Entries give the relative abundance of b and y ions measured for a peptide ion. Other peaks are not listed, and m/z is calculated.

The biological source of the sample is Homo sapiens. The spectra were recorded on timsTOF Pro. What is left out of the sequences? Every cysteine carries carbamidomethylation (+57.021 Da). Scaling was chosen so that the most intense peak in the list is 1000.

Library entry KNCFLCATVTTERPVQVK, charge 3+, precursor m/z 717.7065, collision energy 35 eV
-----
peak 246.181 I=470 y2
peak 363.735 I=479 y6(2+)
peak 374.240 I=530 y3
peak 473.308 I=419 y4
peak 478.780 I=496 y8(2+)
peak 498.225 I=820 b8(2+)
peak 529.304 I=402 y9(2+)
peak 547.760 I=632 b9(2+)
peak 550.244 I=248 b4
peak 570.361 I=350 y5
peak 578.838 I=573 y10(2+)
peak 598.284 I=513 b10(2+)
peak 663.328 I=1000 b5
peak 726.462 I=359 y6
peak 744.896 I=658 y13(2+)
peak 791.379 I=402 b13(2+)
peak 801.438 I=470 y14(2+)
peak 823.359 I=419 b6
peak 855.505 I=350 y7
peak 874.972 I=419 y15(2+)
peak 889.440 I=367 b15(2+)
peak 894.396 I=188 b7
peak 953.469 I=410 b16(2+)
peak 954.987 I=897 y16(2+)
peak 956.552 I=205 y8
peak 995.444 I=171 b8
peak 1003.003 I=607 b17(2+)
peak 1012.009 I=496 y17(2+)
peak 1057.600 I=547 y9
peak 1094.512 I=667 b9
peak 1156.668 I=350 y10
peak 1328.753 I=197 y12
peak 1488.784 I=367 y13
-----

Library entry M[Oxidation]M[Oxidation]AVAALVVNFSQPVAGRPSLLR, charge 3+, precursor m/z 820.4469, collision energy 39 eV
-----
peak 295.078 I=439 b2
peak 366.115 I=918 b3
peak 465.184 I=724 b4
peak 488.319 I=89 y4
peak 533.330 I=398 y10(2+)
peak 536.221 I=756 b5
peak 585.372 I=626 y5
peak 597.359 I=683 y11(2+)
peak 607.258 I=301 b6
peak 640.875 I=577 y12(2+)
peak 714.410 I=626 y13(2+)
peak 720.342 I=480 b7
peak 771.431 I=415 y14(2+)
peak 798.494 I=521 y7
peak 819.410 I=374 b8
peak 820.965 I=1000 y15(2+)
peak 870.499 I=447 y16(2+)
peak 927.041 I=683 y17(2+)
peak 962.560 I=837 y18(2+)
peak 998.079 I=935 y19(2+)
peak 1047.613 I=521 y20(2+)
peak 1083.131 I=748 y21(2+)
peak 1156.649 I=675 y22(2+)
-----

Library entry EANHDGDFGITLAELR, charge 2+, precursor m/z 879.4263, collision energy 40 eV
-----
peak 417.246 I=849 y3
peak 452.189 I=1000 b4
peak 488.283 I=505 y4
peak 567.216 I=212 b5
peak 702.414 I=101 y6
peak 739.264 I=596 b7
peak 943.354 I=131 b9
peak 1019.588 I=515 y9
peak 1056.438 I=596 b10
peak 1191.637 I=414 y11
peak 1306.664 I=202 y12
-----

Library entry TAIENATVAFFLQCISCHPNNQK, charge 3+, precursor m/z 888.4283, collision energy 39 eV
-----
peak 286.176 I=268 b3
peak 369.188 I=151 y6(2+)
peak 389.214 I=409 y3
peak 415.219 I=672 b4
peak 503.257 I=111 y4
peak 529.262 I=399 b5
peak 600.299 I=444 b6
peak 600.310 I=303 y5
peak 701.346 I=318 b7
peak 737.369 I=460 y6
peak 749.848 I=404 y12(2+)
peak 800.415 I=151 b8
peak 823.382 I=202 y13(2+)
peak 871.452 I=71 b9
peak 896.917 I=247 y14(2+)
peak 897.400 I=51 y7
peak 932.435 I=348 y15(2+)
peak 981.969 I=419 y16(2+)
peak 984.432 I=394 y8
peak 1032.488 I=495 b18(2+)
peak 1032.493 I=227 y17(2+)
peak 1068.012 I=328 y18(2+)
peak 1097.516 I=207 y9
peak 1125.033 I=449 y19(2+)
peak 1165.589 I=434 b11
peak 1189.554 I=1000 y20(2+)
peak 1246.096 I=268 y21(2+)
peak 1257.546 I=207 y10
peak 1281.615 I=131 y22(2+)
peak 1385.605 I=136 y11
-----

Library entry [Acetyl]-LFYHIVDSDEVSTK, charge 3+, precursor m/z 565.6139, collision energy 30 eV
-----
peak 248.160 I=317 y2
peak 302.150 I=460 b4(2+)
peak 303.170 I=323 b2
peak 335.193 I=615 y3
peak 358.692 I=683 b5(2+)
peak 408.226 I=342 b6(2+)
peak 434.261 I=1000 y4
peak 465.740 I=484 b7(2+)
peak 466.234 I=391 b3
peak 509.256 I=255 b8(2+)
peak 563.304 I=280 y5
peak 566.769 I=522 b9(2+)
peak 603.293 I=925 b4
peak 615.304 I=808 y11(2+)
peak 631.290 I=62 b10(2+)
peak 678.330 I=224 y6
peak 696.836 I=640 y12(2+)
peak 716.377 I=714 b5
peak 765.362 I=633 y7
peak 770.370 I=764 y13(2+)
peak 815.445 I=180 b6
peak 880.389 I=366 y8
peak 979.458 I=311 y9
peak 1017.504 I=62 b8
peak 1092.542 I=472 y10
-----

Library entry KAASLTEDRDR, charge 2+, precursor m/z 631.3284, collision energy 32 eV
-----
peak 290.146 I=1000 y2
peak 446.247 I=573 y3
peak 471.293 I=730 b5
peak 561.274 I=663 y4
peak 572.340 I=820 b6
peak 690.317 I=270 y5
peak 791.364 I=483 y6
peak 816.410 I=438 b8
peak 1062.517 I=157 y9
peak 1087.538 I=562 b10
-----

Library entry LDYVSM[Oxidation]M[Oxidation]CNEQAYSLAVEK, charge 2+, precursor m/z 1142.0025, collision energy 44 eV
-----
peak 276.155 I=507 y2
peak 375.224 I=1000 y3
peak 446.261 I=533 y4
peak 491.250 I=560 b4
peak 559.345 I=267 y5
peak 646.377 I=947 y6
peak 725.317 I=147 b6
peak 809.440 I=787 y7
peak 1032.384 I=333 b8
peak 1411.652 I=333 y12
peak 1474.565 I=653 b12
-----

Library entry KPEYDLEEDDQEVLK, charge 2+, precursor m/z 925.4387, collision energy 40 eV
-----
peak 226.155 I=1000 b2
peak 260.197 I=575 y2
peak 355.198 I=908 b3
peak 359.265 I=759 y3
peak 518.261 I=839 b4
peak 616.366 I=667 y5
peak 633.288 I=264 b5
peak 731.393 I=368 y6
peak 746.372 I=609 b6
peak 846.420 I=115 y7
peak 875.415 I=701 b7
peak 975.463 I=264 y8
peak 1104.505 I=448 y9
peak 1119.484 I=115 b9
peak 1217.590 I=712 y10
peak 1234.511 I=322 b10
peak 1362.570 I=448 b11
peak 1491.612 I=437 b12
peak 1590.681 I=506 b13
peak 1624.722 I=126 y13
-----

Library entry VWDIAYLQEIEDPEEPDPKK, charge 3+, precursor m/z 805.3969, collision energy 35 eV
-----
peak 286.155 I=642 b2
peak 372.261 I=561 y3
peak 401.182 I=971 b3
peak 470.243 I=682 y8(2+)
peak 487.287 I=538 y4
peak 514.266 I=312 b4
peak 527.756 I=416 y9(2+)
peak 584.340 I=462 y5
peak 585.303 I=324 b5
peak 592.278 I=266 y10(2+)
peak 648.820 I=295 y11(2+)
peak 713.341 I=410 y12(2+)
peak 713.383 I=231 y6
peak 748.366 I=277 b6
peak 777.370 I=769 y13(2+)
peak 833.912 I=330 y14(2+)
peak 842.425 I=81 y7
peak 861.451 I=69 b7
peak 915.444 I=861 y15(2+)
peak 939.478 I=324 y8
peak 950.962 I=358 y16(2+)
peak 989.509 I=260 b8
peak 1007.504 I=844 y17(2+)
peak 1054.505 I=295 y9
peak 1065.018 I=1000 y18(2+)
peak 1118.552 I=127 b9
peak 1158.057 I=202 y19(2+)
peak 1183.548 I=254 y10
peak 1296.632 I=145 y11
peak 1425.674 I=133 y12
peak 1553.733 I=150 y13
-----

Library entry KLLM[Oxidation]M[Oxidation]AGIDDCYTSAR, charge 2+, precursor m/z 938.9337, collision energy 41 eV
-----
peak 333.188 I=783 y3
peak 355.270 I=783 b3
peak 434.236 I=623 y4
peak 502.306 I=1000 b4
peak 597.299 I=174 y5
peak 720.378 I=377 b6
peak 757.330 I=536 y6
peak 872.357 I=159 y7
peak 987.384 I=435 y8
peak 1157.489 I=652 y10
peak 1228.526 I=696 y11
-----

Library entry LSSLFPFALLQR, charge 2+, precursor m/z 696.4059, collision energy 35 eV
-----
peak 288.155 I=205 b3
peak 529.346 I=808 y4
peak 548.308 I=315 b5
peak 600.383 I=630 y5
peak 747.451 I=630 y6
peak 844.504 I=1000 y7
peak 991.572 I=740 y8
-----